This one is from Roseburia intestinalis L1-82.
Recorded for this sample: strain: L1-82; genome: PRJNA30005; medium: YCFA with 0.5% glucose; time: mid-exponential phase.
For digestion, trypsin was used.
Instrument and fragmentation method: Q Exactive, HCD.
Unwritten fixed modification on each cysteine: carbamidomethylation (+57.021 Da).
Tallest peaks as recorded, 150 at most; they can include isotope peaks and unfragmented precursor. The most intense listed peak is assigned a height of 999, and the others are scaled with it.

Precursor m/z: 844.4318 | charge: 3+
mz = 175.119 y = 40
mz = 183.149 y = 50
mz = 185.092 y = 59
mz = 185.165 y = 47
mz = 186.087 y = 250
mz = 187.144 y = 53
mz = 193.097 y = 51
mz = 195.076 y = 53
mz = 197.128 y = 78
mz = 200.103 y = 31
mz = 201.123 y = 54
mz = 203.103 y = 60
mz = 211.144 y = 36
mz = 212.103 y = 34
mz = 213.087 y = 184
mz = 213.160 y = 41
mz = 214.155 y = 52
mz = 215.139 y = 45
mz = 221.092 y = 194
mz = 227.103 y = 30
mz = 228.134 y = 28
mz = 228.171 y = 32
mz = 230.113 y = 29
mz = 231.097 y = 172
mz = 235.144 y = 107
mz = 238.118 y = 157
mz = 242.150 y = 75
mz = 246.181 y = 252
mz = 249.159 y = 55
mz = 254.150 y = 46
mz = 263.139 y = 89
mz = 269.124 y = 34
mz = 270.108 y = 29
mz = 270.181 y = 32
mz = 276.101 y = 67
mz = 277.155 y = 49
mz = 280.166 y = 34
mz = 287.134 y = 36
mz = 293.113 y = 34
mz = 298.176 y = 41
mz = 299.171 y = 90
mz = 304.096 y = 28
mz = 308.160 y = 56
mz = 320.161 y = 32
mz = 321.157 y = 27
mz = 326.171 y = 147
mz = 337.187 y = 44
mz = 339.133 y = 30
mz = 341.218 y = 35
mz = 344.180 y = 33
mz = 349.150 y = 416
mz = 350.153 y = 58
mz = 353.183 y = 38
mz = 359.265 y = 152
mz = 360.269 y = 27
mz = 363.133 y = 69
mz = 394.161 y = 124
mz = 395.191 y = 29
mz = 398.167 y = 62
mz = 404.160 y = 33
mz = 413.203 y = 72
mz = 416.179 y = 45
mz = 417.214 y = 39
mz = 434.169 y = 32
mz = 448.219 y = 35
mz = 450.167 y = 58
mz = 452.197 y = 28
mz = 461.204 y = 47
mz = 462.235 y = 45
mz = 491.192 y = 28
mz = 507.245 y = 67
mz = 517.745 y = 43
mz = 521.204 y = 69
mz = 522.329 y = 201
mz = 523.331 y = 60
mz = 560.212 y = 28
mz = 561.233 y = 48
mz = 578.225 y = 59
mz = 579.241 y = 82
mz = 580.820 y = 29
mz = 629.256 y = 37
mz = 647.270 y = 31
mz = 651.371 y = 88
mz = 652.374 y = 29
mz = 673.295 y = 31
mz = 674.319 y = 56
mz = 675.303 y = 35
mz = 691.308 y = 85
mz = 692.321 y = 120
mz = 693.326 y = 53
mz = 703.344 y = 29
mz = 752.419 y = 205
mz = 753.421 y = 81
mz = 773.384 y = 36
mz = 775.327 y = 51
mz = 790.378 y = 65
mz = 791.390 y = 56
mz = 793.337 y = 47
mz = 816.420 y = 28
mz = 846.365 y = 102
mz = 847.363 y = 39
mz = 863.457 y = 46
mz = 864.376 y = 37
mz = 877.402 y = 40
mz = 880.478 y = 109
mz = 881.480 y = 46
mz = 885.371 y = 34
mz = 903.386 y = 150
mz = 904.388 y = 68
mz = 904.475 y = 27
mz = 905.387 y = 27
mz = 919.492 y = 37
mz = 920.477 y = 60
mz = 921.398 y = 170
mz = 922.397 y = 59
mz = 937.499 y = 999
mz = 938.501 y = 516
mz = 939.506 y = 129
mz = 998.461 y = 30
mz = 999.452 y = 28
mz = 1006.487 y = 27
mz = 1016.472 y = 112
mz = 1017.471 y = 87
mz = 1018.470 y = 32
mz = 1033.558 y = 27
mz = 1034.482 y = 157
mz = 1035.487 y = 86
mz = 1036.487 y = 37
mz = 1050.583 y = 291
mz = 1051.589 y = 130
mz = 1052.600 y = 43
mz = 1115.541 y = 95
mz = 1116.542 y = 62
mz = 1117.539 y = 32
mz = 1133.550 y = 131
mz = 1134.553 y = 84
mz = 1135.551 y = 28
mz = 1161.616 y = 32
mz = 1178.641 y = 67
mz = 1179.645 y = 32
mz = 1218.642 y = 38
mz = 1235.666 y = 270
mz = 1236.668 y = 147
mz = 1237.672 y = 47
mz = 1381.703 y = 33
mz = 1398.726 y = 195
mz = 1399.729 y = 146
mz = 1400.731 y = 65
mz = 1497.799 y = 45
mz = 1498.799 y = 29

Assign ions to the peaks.
246.181 [y2]; 359.265 [y3]; 522.329 [y4]; 651.371 [y5]; 752.419 [y6]; 880.478 [y7]; 937.499 [y8]; 1050.583 [y9]; 1178.641 [y10]; 1235.666 [y11]; 1398.726 [y12]; 1497.799 [y13]; 231.097 [b2]; 344.180 [b3]; 793.337 [b7]; 864.376 [b8]; 921.398 [b9]; 1034.482 [b10]; 1133.550 [b11]; 228.171 [y2-H2O]; 863.457 [y7-NH3]; 919.492 [y8-H2O]; 920.477 [y8-NH3]; 1033.558 [y9-NH3]; 1161.616 [y10-NH3]; 580.820 [y10-H2O 2+]; 1218.642 [y11-NH3]; 1381.703 [y12-NH3]; 213.087 [b2-H2O]; 326.171 [b3-H2O]; 413.203 [b4-H2O]; 647.270 [b6-H2O]; 775.327 [b7-H2O]; 846.365 [b8-H2O]; 903.386 [b9-H2O]; 1016.472 [b10-H2O]; 1115.541 [b11-H2O]; 203.103 [a2]; 1006.487 [a10]; 185.165 [int(LV-CO)]; 186.087 [int(GQ)]; 187.144 [int(TI-CO)]; 193.097 [int(YG-CO)]; 197.128 [int(TI-H2O)]; 200.103 [int(QA)]; 201.123 [int(IS)]; 212.103 [int(QT-H2O)]; 213.160 [int(LV)]; 214.155 [int(QI-CO)]; 215.139 [int(TI)]; 221.092 [int(YG)]; 230.113 [int(QT)]; 235.144 [int(VY-CO)]; 242.150 [int(QI)]; 249.159 [int(YI-CO)]; 263.139 [int(VY)]; 269.124 [int(GQT-H2O)]; 270.181 [int(GLV)]; 276.101 [int(M[+15.9949]Q)]; 277.155 [int(YI)]; 287.134 [int(GQT)]; 293.113 [int(EY)]; 299.171 [int(GQI)]; 320.161 [int(VYG)]; 341.218 [int(AGLV)]; 349.150 [int(YGQ)]; 363.133 [int(SM[+15.9949]Q)]; 394.161 [int(TEY)]; 404.160 [int(M[+15.9949]QAG)]; 416.179 [int(GQTE)]; 434.169 [int(SM[+15.9949]QA)]; 448.219 [int(VYGQ)]; 450.167 [int(SSM[+15.9949]Q)]; 462.235 [int(YGQI)]; 507.245 [int(TEYI)]; 350.153 [int(YGQ) 13C]; 360.269 [y3 13C]; 523.331 [y4 13C]; 652.374 [y5 13C]; 753.421 [y6 13C]; 847.363 [b8-H2O 13C]; 881.480 [y7 13C]; 904.388 [b9-H2O 13C]; 905.387 [b9-H2O 13C2]; 922.397 [b9 13C]; 938.501 [y8 13C]; 939.506 [y8 13C2]; 1017.471 [b10-H2O 13C]; 1018.470 [b10-H2O 13C2]; 1035.487 [b10 13C]; 1036.487 [b10 13C2]; 1051.589 [y9 13C]; 1052.600 [y9 13C2]; 1116.542 [b11-H2O 13C]; 1117.539 [b11-H2O 13C2]; 1134.553 [b11 13C]; 1135.551 [b11 13C2]; 1179.645 [y10 13C]; 1236.668 [y11 13C]; 1237.672 [y11 13C2]; 1399.729 [y12 13C]; 1400.731 [y12 13C2]; 1498.799 [y13 13C]

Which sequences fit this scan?
ETISSM[+15.9949]QAGLVYGQIGQTEYIVK, 99%